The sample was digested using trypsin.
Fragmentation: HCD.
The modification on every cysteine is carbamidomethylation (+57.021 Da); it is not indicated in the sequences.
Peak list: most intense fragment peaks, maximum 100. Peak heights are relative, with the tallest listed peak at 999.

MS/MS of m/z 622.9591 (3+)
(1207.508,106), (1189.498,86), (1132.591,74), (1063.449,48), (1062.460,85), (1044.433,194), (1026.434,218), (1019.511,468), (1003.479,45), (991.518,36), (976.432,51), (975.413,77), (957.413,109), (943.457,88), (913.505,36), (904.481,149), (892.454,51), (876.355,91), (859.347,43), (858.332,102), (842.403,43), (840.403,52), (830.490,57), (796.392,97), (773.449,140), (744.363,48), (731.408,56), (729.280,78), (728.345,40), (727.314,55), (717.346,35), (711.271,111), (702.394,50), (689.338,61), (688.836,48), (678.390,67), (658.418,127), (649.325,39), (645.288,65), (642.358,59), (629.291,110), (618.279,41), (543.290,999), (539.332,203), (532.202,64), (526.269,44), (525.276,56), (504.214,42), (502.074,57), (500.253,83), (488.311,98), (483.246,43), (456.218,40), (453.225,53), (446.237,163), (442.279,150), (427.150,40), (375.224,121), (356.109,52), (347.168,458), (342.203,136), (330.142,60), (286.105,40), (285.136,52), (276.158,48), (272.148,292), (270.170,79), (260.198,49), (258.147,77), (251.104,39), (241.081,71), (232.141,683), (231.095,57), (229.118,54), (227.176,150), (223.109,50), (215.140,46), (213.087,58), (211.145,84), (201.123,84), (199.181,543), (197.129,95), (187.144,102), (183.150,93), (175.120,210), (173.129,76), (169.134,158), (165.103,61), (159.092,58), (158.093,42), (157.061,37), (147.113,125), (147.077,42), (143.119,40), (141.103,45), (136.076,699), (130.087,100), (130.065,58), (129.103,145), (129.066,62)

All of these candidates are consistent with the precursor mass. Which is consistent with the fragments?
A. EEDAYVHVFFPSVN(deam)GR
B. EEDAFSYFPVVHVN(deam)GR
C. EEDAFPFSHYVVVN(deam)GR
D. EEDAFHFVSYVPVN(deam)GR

D = EEDAFHFVSYVPVN(deam)GR. Per candidate, the matched b and y ions number 4 for A, 4 for B, 4 for C and 12 for D.

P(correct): 99%
Ions assigned: {"y5+": 543.290, "imm(Y)": 136.076, "y2+": 232.141, "y3+": 347.168, "y5++": 272.148, "y1+": 175.120, "y4+": 446.237, "VP-CO internal": 169.134, "b6-H2O+": 711.271, "b8-H2O+": 957.413, "b10-H2O+": 1207.508, "VP internal": 197.129, "b7+": 876.355, "b9+": 1062.460, "b6+": 729.280, "b2-H2O+": 241.081, "y3-NH3+": 330.142, "y6+": 642.358, "a2+": 231.095, "b3-H2O+": 356.109, "FH internal": 285.136, "y8+": 892.454, "SY-CO internal": 223.109, "y1-NH3+": 158.093, "b4-H2O+": 427.150, "SY internal": 251.104, "y9+": 991.518}